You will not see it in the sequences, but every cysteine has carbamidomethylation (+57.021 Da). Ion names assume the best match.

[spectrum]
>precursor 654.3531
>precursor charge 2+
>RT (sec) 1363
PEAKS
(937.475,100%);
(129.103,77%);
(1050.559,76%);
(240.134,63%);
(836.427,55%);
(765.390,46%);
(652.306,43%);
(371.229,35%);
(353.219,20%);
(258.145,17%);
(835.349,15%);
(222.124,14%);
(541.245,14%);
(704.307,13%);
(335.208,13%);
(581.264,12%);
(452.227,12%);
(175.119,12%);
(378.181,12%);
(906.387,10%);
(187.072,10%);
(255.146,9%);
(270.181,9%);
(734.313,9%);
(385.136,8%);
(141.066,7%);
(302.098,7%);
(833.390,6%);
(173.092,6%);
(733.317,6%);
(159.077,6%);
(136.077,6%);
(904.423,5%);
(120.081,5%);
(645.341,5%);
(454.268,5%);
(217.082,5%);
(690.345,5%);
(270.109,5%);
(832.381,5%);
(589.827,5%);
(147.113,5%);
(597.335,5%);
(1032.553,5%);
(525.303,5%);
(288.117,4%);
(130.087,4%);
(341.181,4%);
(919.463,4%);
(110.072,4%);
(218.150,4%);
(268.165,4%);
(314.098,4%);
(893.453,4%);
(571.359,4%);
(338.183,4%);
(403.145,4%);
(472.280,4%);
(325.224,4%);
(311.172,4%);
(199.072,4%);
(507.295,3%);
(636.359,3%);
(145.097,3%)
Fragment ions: 175.119 -> y1, 338.183 -> y2, 452.227 -> y3, 581.264 -> y4, 652.306 -> y5, 765.390 -> y6, 836.427 -> y7, 937.475 -> y8, 1050.559 -> y9, 589.827 -> y10++, 258.145 -> b2, 371.229 -> b3, 472.280 -> b4, 919.463 -> y8-H2O, 1032.553 -> y9-H2O, 240.134 -> b2-H2O, 353.219 -> b3-H2O, 454.268 -> b4-H2O, 525.303 -> b5-H2O, 645.341 -> precursor-H2O++, 145.097 -> internal TA-CO, 173.092 -> internal TA, 136.077 -> imm Y
Best hit: EKLTALAENYR 99%
Monoisotopic mass: 1306.6881 Da
Protein: Apolipoprotein B (APOB, A0A452SJS0)
Residues: 2129-2139
Precursor neutral mass: 1306.692 Da
Residues whose order the peaks leave open: none

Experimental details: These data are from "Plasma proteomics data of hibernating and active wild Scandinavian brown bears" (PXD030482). Species of origin: Ursus arctos arctos. Sample details: material: blood plasma (EDTA); extract: 50K MWCO filter permeate. Proteins were cut into peptides with trypsin. The peptide ions were fragmented by HCD; the mass spectrometer was Q Exactive HF.